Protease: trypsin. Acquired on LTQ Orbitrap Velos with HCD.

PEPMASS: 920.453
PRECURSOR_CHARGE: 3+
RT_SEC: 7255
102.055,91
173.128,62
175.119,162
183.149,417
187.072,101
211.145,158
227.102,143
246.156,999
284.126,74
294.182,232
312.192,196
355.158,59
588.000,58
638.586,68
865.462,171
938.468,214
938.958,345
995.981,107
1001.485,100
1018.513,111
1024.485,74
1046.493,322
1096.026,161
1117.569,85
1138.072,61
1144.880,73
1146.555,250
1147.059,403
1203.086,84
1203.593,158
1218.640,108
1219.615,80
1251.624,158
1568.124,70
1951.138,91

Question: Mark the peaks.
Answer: 102.055 (immonium E) | 175.119 (y(1)) | 183.149 (internal PL-CO) | 187.072 (internal GE) | 211.145 (internal PL) | 227.102 (internal EP) | 246.156 (y(2)) | 284.126 (internal GEP) | 294.182 (internal PLT-H2O) | 312.192 (internal PLT) | 355.158 (b(4)) | 865.462 (y(7)) | 938.468 (y(15)²⁺) | 938.958 (b(17)-H2O²⁺) | 995.981 (y(16)²⁺) | 1001.485 (y(8)-NH3) | 1018.513 (y(8)) | 1046.493 (y(17)²⁺) | 1096.026 (y(18)²⁺) | 1117.569 (y(9)) | 1146.555 (y(19)²⁺) | 1147.059 (y(19)²⁺ M+1) | 1203.086 (y(20)²⁺) | 1203.593 (y(20)²⁺ M+1) | 1218.640 (y(10)) | 1251.624 (y(21)²⁺)

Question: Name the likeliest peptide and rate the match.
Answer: AGEPLTVTDEGREWTVH[Oxidation]PFLFDAR [very likely, 85%]; alternatively another sequence or form [long shot, 15%]

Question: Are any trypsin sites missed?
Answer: Missed cleavage count: 1; located after R12.